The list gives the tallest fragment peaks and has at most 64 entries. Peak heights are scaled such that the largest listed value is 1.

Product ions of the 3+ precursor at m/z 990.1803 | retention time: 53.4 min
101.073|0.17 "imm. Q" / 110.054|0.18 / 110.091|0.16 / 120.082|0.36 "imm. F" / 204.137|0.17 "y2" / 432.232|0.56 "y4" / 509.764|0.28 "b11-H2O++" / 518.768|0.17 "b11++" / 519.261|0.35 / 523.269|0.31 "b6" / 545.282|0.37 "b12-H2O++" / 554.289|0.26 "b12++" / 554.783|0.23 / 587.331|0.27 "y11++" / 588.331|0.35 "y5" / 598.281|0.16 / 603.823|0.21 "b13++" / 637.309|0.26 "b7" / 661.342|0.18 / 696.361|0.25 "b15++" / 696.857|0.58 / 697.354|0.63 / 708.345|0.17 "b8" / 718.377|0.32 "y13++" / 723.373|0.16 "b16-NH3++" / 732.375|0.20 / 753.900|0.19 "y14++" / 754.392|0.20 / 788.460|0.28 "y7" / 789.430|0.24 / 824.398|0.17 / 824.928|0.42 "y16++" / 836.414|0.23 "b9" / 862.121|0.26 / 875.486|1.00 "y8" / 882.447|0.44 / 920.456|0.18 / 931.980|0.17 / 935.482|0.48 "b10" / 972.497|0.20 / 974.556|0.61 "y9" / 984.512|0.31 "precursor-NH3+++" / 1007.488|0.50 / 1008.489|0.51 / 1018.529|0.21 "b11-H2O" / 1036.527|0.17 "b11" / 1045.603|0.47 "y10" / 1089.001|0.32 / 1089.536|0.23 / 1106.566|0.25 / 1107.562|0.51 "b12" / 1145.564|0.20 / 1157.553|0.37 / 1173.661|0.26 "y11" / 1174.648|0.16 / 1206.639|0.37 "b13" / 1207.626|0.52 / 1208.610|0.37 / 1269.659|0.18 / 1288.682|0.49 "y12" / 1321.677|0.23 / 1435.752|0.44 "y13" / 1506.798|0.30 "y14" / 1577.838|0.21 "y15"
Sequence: ATGGVHNAQVTAVNAAAFDQAVSSLRPMGK (prob. 0.90)
Modifications: none
Molecular formula: C126H206N40O41S
Precursor mass error: +6.9 ppm
Share of listed intensity explained: 58%
Measured neutral mass: 2967.519 Da
Order not fixed by the main ion series: A1-H6, S24-L25, P27-M28, G29-K30

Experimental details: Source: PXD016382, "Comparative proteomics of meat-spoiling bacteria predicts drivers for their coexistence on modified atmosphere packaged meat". Sample details: material: bacterial cells; medium: meat simulation medium; time: exponential growth phase. Digest: trypsin. Mass spectrometer: Q Exactive HF-X. Fragmentation method: HCD.